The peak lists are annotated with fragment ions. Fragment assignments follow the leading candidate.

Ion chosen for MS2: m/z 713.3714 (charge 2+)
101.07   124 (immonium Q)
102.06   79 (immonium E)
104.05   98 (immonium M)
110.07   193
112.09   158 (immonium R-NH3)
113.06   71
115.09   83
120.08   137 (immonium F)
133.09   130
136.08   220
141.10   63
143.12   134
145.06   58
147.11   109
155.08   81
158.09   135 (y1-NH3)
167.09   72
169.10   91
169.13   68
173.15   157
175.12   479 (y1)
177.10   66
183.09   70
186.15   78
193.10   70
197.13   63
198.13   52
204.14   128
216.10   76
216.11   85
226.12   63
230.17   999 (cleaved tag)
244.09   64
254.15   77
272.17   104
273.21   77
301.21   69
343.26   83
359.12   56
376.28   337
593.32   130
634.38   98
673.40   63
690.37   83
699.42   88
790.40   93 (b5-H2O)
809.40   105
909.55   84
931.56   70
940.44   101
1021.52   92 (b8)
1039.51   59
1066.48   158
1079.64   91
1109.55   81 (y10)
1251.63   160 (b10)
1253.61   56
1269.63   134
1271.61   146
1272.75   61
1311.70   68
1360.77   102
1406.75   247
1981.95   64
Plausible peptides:
1. (+229.16)-SQEFSAAAVMR: 0.90
Theoretical neutral mass: 1424.7285 Da | Precursor error: -0.2 ppm | Protein match: Multifunctional CCA protein (cca, Q0KF16) | Residues: 315-325

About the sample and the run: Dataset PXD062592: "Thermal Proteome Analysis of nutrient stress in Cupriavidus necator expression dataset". The origin of the sample is Cupriavidus necator H16. Sample details: strain: H16; material: cells. Protein digestion was performed with trypsin. The mass spectrometer used for acquisition was Q Exactive. Fragment peaks have been charge-reduced to 1+ wherever their charge could be determined.